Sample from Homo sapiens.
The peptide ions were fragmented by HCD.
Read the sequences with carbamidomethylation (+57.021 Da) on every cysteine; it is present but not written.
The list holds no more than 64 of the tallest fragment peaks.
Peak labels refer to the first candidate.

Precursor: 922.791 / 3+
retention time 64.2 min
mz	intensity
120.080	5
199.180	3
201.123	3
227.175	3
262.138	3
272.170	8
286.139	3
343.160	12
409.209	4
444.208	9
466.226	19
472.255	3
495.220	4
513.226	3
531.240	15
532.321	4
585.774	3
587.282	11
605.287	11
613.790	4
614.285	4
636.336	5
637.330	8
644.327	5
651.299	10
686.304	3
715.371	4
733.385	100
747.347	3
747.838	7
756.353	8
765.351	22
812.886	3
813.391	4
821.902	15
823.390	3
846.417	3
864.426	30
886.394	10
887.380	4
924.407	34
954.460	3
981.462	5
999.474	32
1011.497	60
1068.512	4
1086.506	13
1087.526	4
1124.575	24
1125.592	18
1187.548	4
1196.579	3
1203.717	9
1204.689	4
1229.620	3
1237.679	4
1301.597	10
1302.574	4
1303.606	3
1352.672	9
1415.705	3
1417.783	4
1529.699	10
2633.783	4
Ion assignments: y2+ = 262.138; y3+ = 409.209; y4+ = 466.226; y6+ = 636.336; y7+ = 733.385; y8+ = 864.426; y9+ = 1011.497; y10+ = 1124.575; y11+ = 1237.679; y12+ = 1352.672; b6+ = 686.304; b8+ = 886.394; b9+ = 999.474; b10+ = 1086.506; b11+ = 1187.548; b13+ = 1301.597; b13++ = 651.299; b15+ = 1529.699; b15++ = 765.351; b16++ = 821.902; y7-H2O+ = 715.371; y8-H2O+ = 846.417; b9-H2O+ = 981.462; b10-H2O+ = 1068.512; b11-NH3++ = 585.774; b12-H2O++ = 613.790; b12-NH3++ = 614.285; b15-H2O++ = 756.353; b16-H2O++ = 812.886; b16-NH3++ = 813.391; LI-CO internal = 199.180; LS internal = 201.123; LI internal = 227.175; GLD internal = 286.139; GGLD internal = 343.160; PGLGF internal = 472.255; PGLGFD internal = 587.282; immonium F = 120.080
Sequence: EGDVREEALSTGGLDLIFMPGLGFDK, probability 0.99
Modifications: none | Calculated mass: 2765.3582 Da | Residues whose order the peaks leave open: E1-E6, E7-A8, G21-L22, D25-K26